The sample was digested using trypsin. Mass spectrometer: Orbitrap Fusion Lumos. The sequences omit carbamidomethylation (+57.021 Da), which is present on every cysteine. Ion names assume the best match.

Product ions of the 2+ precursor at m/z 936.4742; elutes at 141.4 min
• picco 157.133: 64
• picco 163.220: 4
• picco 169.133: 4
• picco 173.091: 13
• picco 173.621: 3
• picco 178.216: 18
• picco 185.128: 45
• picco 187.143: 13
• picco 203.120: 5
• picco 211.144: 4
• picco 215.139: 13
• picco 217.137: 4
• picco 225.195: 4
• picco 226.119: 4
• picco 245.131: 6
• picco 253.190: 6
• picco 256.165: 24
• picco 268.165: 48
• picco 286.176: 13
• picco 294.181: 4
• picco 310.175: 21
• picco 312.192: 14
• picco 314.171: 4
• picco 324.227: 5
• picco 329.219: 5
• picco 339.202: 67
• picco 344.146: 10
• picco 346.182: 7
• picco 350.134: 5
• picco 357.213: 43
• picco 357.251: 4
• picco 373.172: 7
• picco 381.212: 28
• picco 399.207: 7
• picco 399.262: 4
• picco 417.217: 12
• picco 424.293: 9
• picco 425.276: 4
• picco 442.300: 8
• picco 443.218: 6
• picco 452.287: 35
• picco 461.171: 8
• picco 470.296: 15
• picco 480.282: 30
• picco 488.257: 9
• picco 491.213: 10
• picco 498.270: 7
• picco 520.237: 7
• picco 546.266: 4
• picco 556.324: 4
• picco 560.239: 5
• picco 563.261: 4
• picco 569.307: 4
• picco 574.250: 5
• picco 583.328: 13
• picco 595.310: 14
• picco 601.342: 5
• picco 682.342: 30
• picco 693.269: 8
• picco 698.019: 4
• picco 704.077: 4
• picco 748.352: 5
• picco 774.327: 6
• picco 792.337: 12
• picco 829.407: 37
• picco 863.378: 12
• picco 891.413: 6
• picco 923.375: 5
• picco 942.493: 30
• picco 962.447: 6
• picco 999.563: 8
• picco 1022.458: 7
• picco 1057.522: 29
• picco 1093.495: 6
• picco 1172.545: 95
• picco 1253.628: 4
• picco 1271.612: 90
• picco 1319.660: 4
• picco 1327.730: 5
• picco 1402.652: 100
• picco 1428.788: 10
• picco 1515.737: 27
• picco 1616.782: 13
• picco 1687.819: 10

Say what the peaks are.
157.133 is a_2, 173.091 is int(AT), 185.128 is b_2, 187.143 is int(TL-CO), 215.139 is int(TL), 217.137 is int(LM-CO), 245.131 is int(LM), 256.165 is b_3, 268.165 is int(IAT-H2O), 286.176 is int(IAT), 310.175 is y_2, 329.219 is a_4, 339.202 is b_4-H2O, 344.146 is int(DDL), 350.134 is int(FSD), 357.213 is b_4, 373.172 is int(SDVA), 381.212 is y_3, 399.262 is int(IATL), 417.217 is int(ATLM), 442.300 is a_5, 452.287 is b_5-H2O, 461.171 is int(MVDD), 470.296 is b_5, 480.282 is y_4, 491.213 is int(DDLF), 583.328 is b_6-H2O, 595.310 is y_5, 601.342 is b_6, 682.342 is y_6, 829.407 is y_7, 942.493 is y_8, 1057.522 is y_9, 1172.545 is y_10, 1271.612 is y_11, 1402.652 is y_12, 1515.737 is y_13, 1616.782 is y_14, 1687.819 is y_15

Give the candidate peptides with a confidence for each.
AIATLMVDDLFSDVAYK
Probability: 99%
Looks chimeric with: FSPLTTNLINLLAENGR [z=2] - 346.182 is y_3, 546.266 is y_5, 999.563 is y_9, 1327.730 is y_12